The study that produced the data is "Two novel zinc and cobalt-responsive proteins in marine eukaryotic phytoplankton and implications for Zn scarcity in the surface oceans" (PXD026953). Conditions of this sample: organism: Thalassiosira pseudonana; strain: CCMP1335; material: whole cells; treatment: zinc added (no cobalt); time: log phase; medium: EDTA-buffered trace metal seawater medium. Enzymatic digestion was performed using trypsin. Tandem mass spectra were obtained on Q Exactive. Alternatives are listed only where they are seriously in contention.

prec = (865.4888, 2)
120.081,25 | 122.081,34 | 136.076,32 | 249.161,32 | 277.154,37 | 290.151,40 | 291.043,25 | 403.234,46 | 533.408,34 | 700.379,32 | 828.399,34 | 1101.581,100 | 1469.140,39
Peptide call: AFALILPGESTLAEAVK - low
Ions assigned:
120.081,25 "immonium F" | 122.081,34 "unassigned" | 136.076,32 "unassigned" | 249.161,32 "unassigned" | 277.154,37 "unassigned" | 290.151,40 "b_3" | 291.043,25 "unassigned" | 403.234,46 "b_4" | 533.408,34 "unassigned" | 700.379,32 "unassigned" | 828.399,34 "unassigned" | 1101.581,100 "y_11" | 1469.140,39 "unassigned"